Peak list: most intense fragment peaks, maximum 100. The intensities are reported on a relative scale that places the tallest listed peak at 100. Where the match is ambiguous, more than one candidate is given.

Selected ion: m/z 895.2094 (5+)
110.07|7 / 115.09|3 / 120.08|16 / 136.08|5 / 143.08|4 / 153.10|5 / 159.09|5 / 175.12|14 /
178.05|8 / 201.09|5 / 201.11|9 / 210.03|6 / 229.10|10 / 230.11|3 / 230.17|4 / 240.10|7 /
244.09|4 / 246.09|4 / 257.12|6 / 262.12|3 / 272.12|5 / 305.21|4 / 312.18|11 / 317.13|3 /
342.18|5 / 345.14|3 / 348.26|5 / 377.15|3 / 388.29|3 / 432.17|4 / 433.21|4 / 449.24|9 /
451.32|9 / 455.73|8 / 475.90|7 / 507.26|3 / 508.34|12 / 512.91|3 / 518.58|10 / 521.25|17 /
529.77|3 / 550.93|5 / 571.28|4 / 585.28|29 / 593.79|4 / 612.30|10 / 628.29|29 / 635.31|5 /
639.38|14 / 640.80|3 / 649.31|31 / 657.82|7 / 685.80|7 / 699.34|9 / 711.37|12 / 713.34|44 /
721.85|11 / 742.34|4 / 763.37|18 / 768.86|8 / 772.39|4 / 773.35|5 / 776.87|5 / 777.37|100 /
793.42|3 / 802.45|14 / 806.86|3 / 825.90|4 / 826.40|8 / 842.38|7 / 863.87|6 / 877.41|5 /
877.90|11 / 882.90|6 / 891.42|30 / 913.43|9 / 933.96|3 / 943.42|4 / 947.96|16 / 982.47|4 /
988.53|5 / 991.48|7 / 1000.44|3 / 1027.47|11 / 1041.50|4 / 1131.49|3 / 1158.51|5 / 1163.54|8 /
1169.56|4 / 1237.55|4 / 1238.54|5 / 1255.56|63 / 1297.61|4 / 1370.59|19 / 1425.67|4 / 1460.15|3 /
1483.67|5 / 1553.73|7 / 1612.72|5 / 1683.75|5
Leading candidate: [+304.2071]-RGTMC[+57.0215]MQQQQPMLSTQDFNMAAEIDPMNSDVYHHR
Match probability: 0.99
Chemical formula: C179[13C]7H292N54[15N]2O60S6
Monoisotopic mass: 4471.0019 Da
Precursor error: +1.9 ppm
Explained intensity: 76%
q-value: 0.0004
Precursor neutral mass: 4471.011 Da
Order not shown by the fragments: R1-C5, T15-Q16
Assignments: immonium H 110.07, internal-AA-CO 115.09, immonium F 120.08, immonium Y 136.08, internal-AA 143.08, y1 175.12, internal-AE 201.09, internal-PM-CO 201.11, internal-PM 229.10, internal-TQ 230.11, internal-QD 244.09, internal-NM 246.09, internal-QQ 257.12, internal-FN 262.12, internal-AAE 272.12, tag ion 305.21, y2 312.18, internal-NMA 317.13, internal-PML 342.18, internal-TQD 345.14, internal-DFN 377.15, internal-STQD 432.17, internal-MLST 433.21, y3 449.24, b5^2 455.73, b6^2 521.25, b7^2 585.28, y4 612.30, y10^2 628.29, b8-NH3^2 640.80, b8^2 649.31, y11^2 685.80, y5 711.37, b9^2 713.34, y12^2 742.34, b10-NH3^2 768.86, b10^2 777.37, y13^2 806.86, b11^2 825.90, y6 826.40, y14^2 842.38, y15^2 877.90, b12-NH3^2 882.90, b12^2 891.42, y7 913.43, y16^2 943.42, b13^2 947.96, b14-H2O^2 982.47, b14^2 991.48, y17^2 1000.44, y8 1027.47, b6 1041.50, y19^2 1131.49, y9 1158.51, b17^2 1163.54, b7 1169.56, y10-H2O 1237.55, y10-NH3 1238.54, y10 1255.56, b8 1297.61, y11 1370.59, b9 1425.67, y25^2 1460.15, y12 1483.67, b10 1553.73, y13 1612.72, y14 1683.75

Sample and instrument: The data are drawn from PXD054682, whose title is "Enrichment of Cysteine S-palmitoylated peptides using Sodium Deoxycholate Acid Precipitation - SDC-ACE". Organisms in this study: Acyrthosiphon pisum and Mus musculus. Sample conditions: material: tissue membrane protein fraction (pooled TMT mix of six tissues); tmt channels: kidney, heart, brain, liver, brown adipose tissue, white adipose tissue (2 replicates each), tissue mixture; extract: SDC-ACE enriched de-palmitoylated peptides; method: TMTpro labelling, high pH RP fractionation, Orbitrap Exploris 480, HCD; fraction: high pH fraction 04. Digested with trypsin. Fragmentation: HCD.